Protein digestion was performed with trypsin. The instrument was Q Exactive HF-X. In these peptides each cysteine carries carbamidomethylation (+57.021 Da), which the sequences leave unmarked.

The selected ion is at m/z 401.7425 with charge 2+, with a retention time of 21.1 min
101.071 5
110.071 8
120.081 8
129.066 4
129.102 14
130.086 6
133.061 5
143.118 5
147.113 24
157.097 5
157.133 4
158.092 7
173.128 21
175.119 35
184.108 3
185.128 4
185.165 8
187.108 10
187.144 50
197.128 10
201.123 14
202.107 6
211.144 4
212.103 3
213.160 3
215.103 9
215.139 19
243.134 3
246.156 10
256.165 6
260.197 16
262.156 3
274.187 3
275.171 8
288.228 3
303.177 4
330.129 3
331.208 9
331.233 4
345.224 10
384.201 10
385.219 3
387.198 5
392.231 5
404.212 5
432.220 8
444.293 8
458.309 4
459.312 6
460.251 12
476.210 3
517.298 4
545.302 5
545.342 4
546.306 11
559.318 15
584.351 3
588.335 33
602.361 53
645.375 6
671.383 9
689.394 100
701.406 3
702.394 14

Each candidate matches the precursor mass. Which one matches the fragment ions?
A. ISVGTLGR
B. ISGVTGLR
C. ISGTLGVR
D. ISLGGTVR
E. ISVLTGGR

C, that is, ISGTLGVR.

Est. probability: 99%
Annotation: 158.092 y1-NH3, 173.128 a2, 175.119 y1, 201.123 b2, 274.187 y2, 331.208 y3, 444.293 y4, 545.342 y5, 584.351 y6-H2O, 602.361 y6, 671.383 y7-H2O, 689.394 y7